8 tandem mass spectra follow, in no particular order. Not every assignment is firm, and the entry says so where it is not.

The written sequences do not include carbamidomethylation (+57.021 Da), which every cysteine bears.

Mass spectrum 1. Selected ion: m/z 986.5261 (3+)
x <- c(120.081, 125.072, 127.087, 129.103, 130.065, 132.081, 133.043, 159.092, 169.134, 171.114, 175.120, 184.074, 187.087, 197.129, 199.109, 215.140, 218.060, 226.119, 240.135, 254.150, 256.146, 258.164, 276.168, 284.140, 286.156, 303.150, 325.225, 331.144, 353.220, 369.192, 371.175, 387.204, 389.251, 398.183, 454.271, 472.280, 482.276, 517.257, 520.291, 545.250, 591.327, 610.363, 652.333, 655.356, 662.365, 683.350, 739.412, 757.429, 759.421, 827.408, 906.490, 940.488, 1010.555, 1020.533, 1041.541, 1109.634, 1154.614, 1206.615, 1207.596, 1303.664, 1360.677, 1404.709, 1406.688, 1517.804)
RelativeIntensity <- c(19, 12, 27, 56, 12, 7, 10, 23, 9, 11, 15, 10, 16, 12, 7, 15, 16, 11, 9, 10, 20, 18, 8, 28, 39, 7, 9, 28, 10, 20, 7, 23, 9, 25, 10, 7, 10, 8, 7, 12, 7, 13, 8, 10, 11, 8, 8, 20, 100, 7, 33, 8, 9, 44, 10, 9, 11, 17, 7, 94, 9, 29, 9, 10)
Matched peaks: none made
Top hit: unknown
Neutral mass: 2956.556 Da

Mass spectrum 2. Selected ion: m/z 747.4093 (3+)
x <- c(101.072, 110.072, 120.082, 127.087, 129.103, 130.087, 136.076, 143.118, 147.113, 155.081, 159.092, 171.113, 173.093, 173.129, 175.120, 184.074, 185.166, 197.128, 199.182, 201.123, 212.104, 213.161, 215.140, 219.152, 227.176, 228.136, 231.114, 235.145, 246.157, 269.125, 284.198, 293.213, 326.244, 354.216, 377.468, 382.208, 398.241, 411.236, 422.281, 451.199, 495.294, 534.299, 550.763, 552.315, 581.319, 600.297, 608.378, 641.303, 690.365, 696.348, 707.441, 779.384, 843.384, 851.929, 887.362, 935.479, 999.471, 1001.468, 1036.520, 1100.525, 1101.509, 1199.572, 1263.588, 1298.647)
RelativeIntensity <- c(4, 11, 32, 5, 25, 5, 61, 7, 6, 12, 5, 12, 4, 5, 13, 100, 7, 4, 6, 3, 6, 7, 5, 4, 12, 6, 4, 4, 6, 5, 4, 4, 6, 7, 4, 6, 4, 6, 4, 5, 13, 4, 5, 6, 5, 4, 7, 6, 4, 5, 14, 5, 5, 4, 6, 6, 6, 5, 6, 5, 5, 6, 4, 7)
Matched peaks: none made
Top hit: not identified
Neutral mass: 2239.206 Da

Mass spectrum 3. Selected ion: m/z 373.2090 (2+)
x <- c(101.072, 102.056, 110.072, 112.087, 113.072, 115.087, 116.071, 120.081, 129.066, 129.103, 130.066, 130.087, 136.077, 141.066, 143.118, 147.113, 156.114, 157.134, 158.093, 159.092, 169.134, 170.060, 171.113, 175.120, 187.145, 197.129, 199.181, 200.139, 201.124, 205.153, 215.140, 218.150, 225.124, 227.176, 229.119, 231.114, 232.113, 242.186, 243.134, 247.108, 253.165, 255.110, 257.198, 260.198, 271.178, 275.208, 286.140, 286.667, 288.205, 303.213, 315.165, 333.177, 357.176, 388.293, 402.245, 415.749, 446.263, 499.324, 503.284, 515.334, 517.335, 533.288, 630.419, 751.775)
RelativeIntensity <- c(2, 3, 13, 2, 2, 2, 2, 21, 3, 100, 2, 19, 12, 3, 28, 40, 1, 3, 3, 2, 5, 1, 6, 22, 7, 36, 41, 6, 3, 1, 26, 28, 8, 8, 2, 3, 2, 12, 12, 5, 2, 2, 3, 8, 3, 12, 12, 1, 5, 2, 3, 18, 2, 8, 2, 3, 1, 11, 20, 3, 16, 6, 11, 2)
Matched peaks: 102.056 -> a1, 129.103 -> y1-H2O, 130.087 -> y1-NH3, 147.113 -> y1, 200.139 -> y2-H2O, 201.124 -> y2-NH3, 215.140 -> a2, 218.150 -> y2, 225.124 -> b2-H2O, 243.134 -> b2, 286.140 -> int GID, 315.165 -> y3-H2O, 333.177 -> y3, 357.176 -> int GIDA, 446.263 -> y4, 503.284 -> y5
Top hit: ELGIDAK
Estimated confidence: probable
Modified residues: none; Precursor mass error: +2.2 ppm; Share of listed intensity explained: 46%; Neutral mass: 744.403 Da

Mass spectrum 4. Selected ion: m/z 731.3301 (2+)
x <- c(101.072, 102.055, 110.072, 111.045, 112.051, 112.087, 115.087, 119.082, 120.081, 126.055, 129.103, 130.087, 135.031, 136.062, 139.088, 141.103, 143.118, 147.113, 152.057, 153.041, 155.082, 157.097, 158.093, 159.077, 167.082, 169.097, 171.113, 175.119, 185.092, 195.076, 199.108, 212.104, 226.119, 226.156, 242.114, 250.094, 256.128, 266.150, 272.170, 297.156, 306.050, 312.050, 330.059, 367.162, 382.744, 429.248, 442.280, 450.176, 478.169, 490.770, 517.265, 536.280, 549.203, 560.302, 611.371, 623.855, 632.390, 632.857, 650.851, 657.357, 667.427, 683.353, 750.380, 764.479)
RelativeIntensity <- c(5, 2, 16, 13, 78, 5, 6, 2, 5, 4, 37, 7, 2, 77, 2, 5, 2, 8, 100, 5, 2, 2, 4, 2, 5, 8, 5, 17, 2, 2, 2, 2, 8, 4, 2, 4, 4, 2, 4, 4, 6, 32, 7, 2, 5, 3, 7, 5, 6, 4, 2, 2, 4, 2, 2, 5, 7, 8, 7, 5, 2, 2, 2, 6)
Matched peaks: none made
Top hit: unidentified
Neutral mass: 1460.646 Da

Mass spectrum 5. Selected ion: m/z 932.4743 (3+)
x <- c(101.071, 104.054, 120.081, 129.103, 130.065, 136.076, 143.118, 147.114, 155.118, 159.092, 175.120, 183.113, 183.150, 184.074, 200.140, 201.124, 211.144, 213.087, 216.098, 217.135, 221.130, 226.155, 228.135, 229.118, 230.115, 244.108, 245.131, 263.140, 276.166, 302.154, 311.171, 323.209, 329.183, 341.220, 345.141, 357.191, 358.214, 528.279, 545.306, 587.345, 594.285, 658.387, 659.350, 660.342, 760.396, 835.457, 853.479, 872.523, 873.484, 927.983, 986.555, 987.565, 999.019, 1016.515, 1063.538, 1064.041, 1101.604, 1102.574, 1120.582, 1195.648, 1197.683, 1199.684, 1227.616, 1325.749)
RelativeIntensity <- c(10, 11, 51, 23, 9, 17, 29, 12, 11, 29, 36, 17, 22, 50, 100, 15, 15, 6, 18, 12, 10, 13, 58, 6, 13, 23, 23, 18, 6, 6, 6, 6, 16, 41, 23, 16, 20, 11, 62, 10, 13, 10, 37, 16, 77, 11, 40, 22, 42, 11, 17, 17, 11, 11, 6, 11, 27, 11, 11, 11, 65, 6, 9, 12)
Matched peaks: none made
Top hit: no confident match
Neutral mass: 2794.401 Da

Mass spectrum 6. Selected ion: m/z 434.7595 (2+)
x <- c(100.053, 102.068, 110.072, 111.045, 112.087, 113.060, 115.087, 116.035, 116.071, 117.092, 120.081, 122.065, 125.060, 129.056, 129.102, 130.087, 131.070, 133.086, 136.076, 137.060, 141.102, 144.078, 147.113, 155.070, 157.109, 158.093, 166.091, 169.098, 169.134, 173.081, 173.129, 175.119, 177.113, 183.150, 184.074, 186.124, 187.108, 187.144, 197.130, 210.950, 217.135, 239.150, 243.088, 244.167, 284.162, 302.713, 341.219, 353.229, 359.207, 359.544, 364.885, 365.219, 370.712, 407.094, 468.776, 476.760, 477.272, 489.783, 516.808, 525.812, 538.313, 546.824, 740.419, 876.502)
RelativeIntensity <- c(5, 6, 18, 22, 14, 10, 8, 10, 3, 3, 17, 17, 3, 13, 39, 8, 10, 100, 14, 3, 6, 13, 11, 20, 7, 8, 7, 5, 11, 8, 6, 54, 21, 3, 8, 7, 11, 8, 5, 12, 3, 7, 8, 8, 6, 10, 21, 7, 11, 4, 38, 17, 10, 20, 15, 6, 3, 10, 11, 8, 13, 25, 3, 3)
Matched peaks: none made
Top hit: no reliable match
Neutral mass: 867.504 Da

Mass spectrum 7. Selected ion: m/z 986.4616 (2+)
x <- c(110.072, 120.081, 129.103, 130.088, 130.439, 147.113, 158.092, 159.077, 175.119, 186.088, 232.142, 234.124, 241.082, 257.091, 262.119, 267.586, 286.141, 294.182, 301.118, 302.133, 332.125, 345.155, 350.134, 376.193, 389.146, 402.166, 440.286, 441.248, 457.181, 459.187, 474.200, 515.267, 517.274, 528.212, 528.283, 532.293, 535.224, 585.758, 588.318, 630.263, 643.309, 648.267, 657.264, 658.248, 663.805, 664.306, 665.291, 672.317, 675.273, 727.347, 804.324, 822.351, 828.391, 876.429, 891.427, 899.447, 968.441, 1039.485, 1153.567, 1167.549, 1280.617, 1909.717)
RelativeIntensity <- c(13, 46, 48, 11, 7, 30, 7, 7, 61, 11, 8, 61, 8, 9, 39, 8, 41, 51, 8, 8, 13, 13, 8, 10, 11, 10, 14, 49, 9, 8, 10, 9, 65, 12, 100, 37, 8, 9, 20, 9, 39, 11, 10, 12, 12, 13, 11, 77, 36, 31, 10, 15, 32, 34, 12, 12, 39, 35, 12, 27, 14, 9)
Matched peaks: 120.081 -> Imm-F, 158.092 -> y1-NH3, 175.119 -> y1, 232.142 -> y2, 234.124 -> a2, 262.119 -> b2, 286.141 -> int PST, 302.133 -> int TEA, 345.155 -> b3-H2O, 474.200 -> b4-H2O, 517.274 -> y5, 588.318 -> y6, 675.273 -> b6-NH3, 876.429 -> y8, 1039.485 -> y9, 1167.549 -> y10, 1280.617 -> y11
Top hit: NFTEAELQYCKAPSTGR
Estimated confidence: confident
Modified residues: only the fixed ones; Precursor mass error: -3.5 ppm; Share of listed intensity explained: 37%; Neutral mass: 1970.909 Da

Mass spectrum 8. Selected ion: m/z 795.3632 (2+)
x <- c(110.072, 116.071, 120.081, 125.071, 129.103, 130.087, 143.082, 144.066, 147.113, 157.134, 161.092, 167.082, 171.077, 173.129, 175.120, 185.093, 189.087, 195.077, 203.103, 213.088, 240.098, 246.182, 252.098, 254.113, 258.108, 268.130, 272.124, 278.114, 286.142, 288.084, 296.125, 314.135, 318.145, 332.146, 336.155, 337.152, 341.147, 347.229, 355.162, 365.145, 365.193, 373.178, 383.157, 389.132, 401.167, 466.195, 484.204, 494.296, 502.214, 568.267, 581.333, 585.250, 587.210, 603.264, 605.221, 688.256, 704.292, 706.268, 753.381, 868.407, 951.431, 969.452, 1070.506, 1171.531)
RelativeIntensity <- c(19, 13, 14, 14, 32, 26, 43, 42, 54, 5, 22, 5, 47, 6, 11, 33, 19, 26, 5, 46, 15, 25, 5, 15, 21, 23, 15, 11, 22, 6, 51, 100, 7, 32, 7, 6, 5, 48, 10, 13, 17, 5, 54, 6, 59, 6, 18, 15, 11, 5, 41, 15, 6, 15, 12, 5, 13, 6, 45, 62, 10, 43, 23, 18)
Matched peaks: none made
Top hit: unidentified
Neutral mass: 1588.712 Da

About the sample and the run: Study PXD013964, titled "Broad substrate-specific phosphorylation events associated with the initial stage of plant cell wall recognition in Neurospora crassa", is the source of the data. Sample: Neurospora crassa. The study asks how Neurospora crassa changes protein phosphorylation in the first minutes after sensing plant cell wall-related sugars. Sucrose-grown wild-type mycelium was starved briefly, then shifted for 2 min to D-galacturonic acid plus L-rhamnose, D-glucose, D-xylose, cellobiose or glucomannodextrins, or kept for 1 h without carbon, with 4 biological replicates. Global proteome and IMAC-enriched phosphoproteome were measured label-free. The sample was digested using trypsin. For these measurements the instrument was Q Exactive.